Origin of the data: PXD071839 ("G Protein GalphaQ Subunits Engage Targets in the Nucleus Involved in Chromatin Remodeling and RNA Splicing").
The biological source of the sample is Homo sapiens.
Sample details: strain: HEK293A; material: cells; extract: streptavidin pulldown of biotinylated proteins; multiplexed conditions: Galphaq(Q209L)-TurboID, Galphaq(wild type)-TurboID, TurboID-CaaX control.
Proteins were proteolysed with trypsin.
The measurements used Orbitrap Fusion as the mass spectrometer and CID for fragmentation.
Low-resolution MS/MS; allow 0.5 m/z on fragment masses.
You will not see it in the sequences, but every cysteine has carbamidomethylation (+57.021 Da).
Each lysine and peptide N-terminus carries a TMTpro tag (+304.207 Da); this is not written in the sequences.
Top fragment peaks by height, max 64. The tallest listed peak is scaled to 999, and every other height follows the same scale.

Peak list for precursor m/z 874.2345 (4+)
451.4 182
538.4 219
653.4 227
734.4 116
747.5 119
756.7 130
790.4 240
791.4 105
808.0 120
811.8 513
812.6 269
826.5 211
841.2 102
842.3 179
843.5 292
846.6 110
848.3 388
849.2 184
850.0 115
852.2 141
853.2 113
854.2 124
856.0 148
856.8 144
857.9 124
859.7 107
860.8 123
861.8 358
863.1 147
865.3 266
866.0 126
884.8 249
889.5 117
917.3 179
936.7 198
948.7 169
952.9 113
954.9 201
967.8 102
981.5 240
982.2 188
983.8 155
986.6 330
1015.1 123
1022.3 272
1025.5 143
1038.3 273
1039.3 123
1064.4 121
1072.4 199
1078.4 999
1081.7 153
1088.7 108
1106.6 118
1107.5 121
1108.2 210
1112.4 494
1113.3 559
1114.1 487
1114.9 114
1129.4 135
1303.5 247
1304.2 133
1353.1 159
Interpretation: VQETGEIKEPLEISISQDVHDSK (high)
PTMs: only the fixed ones; Monoisotopic mass: 3492.9133 Da; Mass error: -1.3 ppm; Backbone bonds with an ion: 13 of 22; Source protein: Intermembrane lipid transfer protein VPS13C (VPS13C, Q709C8); Position in protein: 1385-1407; Taxon: Homo sapiens; Residues whose order the peaks leave open: V1-E6, I7-K8, I15-D18
Annotated peaks:
451.4 182 y1
538.4 219 y2
653.4 227 y3
734.4 116 n/a
747.5 119 b8(2+)
756.7 130 n/a
790.4 240 y4
791.4 105 y4+i
808.0 120 n/a
811.8 513 y16(3+) or b9(2+)
812.6 269 n/a
826.5 211 n/a
841.2 102 n/a
842.3 179 n/a
843.5 292 n/a
846.6 110 n/a
848.3 388 n/a
849.2 184 n/a
850.0 115 n/a
852.2 141 n/a
853.2 113 n/a
854.2 124 n/a
856.0 148 n/a
856.8 144 n/a
857.9 124 n/a
859.7 107 n/a
860.8 123 b10(2+)
861.8 358 n/a
863.1 147 n/a
865.3 266 n/a
866.0 126 n/a
884.8 249 n/a
889.5 117 y5
917.3 179 b11(2+)
936.7 198 y14(2+)
948.7 169 b6
952.9 113 n/a
954.9 201 n/a
967.8 102 n/a
981.5 240 b12(2+)
982.2 188 n/a
983.8 155 n/a
986.6 330 b21(3+) or y6-18
1015.1 123 n/a
1022.3 272 n/a
1025.5 143 n/a
1038.3 273 b13(2+)
1039.3 123 n/a
1064.4 121 n/a
1072.4 199 n/a
1078.4 999 n/a
1081.7 153 b14(2+)
1088.7 108 n/a
1106.6 118 n/a
1107.5 121 n/a
1108.2 210 n/a
1112.4 494 n/a
1113.3 559 n/a
1114.1 487 n/a
1114.9 114 n/a
1129.4 135 n/a
1303.5 247 b18(2+)
1304.2 133 n/a
1353.1 159 b19(2+)